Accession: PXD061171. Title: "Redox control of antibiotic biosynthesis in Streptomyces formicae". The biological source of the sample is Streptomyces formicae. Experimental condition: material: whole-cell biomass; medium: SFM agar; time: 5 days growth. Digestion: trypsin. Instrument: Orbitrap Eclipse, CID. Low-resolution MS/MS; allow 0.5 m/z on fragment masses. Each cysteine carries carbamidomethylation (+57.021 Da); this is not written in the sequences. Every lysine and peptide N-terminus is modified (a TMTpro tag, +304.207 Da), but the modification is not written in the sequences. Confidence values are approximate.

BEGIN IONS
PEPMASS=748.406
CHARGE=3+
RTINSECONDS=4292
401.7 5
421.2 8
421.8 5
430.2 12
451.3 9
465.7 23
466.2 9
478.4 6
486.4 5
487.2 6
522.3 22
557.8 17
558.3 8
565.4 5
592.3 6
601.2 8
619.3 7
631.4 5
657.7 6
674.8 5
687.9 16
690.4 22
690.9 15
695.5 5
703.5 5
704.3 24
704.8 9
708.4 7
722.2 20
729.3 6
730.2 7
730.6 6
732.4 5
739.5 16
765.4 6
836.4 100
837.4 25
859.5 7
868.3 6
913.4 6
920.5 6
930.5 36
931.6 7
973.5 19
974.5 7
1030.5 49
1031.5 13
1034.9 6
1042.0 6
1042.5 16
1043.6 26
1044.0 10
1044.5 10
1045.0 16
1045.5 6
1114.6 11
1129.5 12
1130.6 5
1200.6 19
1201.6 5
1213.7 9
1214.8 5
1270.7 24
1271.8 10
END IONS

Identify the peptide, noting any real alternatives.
{"LNVNGGAIAVGHPFGMTGAR": "99%"}

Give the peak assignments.
y6 (592.3), y7 (739.5), y8 (836.4), y9 (973.5), y9^2 (487.2), y10 (1030.5), y11 (1129.5), y12 (1200.6), y12^2 (601.2), b3 (631.4), b6 (859.5), b6^2 (430.2), b7 (930.5), b8 (1043.6), b9 (1114.6), b10 (1213.7), b11 (1270.7), b12^2 (704.3), b16^2 (920.5), b12-H2O^2 (695.5), y8+i (837.4), b7+i (931.6), y9+i (974.5), y10+i (1031.5), y11+i (1130.6), y12+i (1201.6), b10+i (1214.8), b11+i (1271.8)

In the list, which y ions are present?
y6, y7, y8, y9, y10, y11 and y12.

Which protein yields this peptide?
3-ketoacyl-CoA thiolase, Acetyl-CoA acetyltransferase (KY5_3277, A0A291Q9Z2), residues 349 to 368.